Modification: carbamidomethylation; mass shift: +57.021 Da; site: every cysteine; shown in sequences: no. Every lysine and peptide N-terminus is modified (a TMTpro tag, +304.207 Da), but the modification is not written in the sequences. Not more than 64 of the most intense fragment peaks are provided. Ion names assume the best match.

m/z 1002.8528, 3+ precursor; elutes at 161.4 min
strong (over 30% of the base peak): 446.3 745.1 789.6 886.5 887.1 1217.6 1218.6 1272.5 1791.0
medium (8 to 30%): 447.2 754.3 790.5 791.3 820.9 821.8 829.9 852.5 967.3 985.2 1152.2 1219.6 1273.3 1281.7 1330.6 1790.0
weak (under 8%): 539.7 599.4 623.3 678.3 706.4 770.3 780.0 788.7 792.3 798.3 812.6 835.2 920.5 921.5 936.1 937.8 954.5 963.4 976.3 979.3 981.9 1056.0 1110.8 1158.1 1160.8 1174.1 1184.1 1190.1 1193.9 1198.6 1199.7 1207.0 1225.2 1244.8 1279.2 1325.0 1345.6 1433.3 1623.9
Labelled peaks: 446.3: y4, 447.2: y4 13C, 678.3: y6, 745.1: b11++, 788.7: b12++, 789.6: b5, 790.5: b5 13C, 829.9: b13-H2O++, 886.5: b6, 920.5: y8, 1217.6: y11, 1218.6: y11 13C, 1272.5: b21-H2O++ or b9, 1330.6: y12, 1790.0: b14
Proposed sequence: LNGTVPCLLDTSTIPAEELTMSPSR
Certainty: 90%
Chemical formula: C122[13C]7H217N31[15N]2O44S2
Explained intensity: 53%
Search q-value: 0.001
Protein: STE20-related kinase adapter protein alpha (STRADA, Q7RTN6)
Location: 292-316
Neutral mass: 3005.537 Da

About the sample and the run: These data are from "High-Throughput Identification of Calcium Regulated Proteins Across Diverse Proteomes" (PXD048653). The sample comes from Homo sapiens. The sample: strain: HEK293T; material: cell lysate, soluble fraction after heating; treatment: thermal gradient 42-62 °C (PISA); fraction: 3. The proteins underwent trypsin digestion. The fragmentation method was CID, and the measurements were made on Orbitrap Eclipse. Fragment tolerance: 0.5 m/z.